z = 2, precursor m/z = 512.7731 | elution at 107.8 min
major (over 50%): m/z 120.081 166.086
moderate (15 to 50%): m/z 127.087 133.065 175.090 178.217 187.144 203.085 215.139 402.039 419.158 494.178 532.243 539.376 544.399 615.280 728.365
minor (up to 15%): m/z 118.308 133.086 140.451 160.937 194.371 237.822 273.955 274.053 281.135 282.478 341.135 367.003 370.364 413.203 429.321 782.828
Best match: AMTDIITLF, probability 0.95
Modified residues: none | Chemical formula: C47H77N9O14S | Cleavages seen: 4 of 8 | Protein's organism: Homo sapiens | Observed mass: 1023.532 Da
Peak assignments: immonium F 120.081, y1 166.086, a2 175.090, internal IT-CO 187.144, b2 203.085, internal IT 215.139, b4 419.158, b5 532.243, b7-H2O 728.365

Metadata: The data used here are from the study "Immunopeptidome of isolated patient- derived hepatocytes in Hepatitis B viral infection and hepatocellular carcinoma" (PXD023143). Species: Homo sapiens. The sample: extract: HLA-I bound peptides (immunoprecipitation). The spectra come from peptides that were not subjected to protease digestion. Tandem mass spectra were obtained on Orbitrap Fusion Lumos by means of HCD fragmentation.